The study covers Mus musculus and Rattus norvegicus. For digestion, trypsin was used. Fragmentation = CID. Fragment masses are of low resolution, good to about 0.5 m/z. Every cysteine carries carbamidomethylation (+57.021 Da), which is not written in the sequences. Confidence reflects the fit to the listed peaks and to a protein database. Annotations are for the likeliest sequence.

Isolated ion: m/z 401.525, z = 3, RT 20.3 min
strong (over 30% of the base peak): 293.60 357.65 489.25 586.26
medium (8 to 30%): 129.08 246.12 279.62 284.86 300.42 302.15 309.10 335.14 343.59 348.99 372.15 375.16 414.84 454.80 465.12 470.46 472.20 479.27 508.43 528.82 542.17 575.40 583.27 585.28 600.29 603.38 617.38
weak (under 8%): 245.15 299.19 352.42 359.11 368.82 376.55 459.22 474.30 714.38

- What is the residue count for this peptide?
  10 amino acid residues.

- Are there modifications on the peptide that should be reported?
  Nope.

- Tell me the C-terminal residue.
  Arginine, i.e. R.

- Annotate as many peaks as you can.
  246.12: y2, 375.16: y3, 489.25: y4, 245.15: y4²⁺, 617.38: y5, 309.10: y5²⁺, 459.22: y8²⁺, 586.26: b5, 293.60: b5²⁺, 714.38: b6, 357.65: b6²⁺, 414.84: b7²⁺, 479.27: b8²⁺, 472.20: y4-NH3, 600.29: y5-NH3, 284.86: b5-H2O²⁺, 129.08: a1, 372.15: a4

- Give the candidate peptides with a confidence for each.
  REGGWQNEAR
Estimated probability: 99%

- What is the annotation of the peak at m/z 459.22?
  The identity of the m/z 459.22 peak is y8²⁺: the last 8 residues (GGWQNEAR), charge 2+.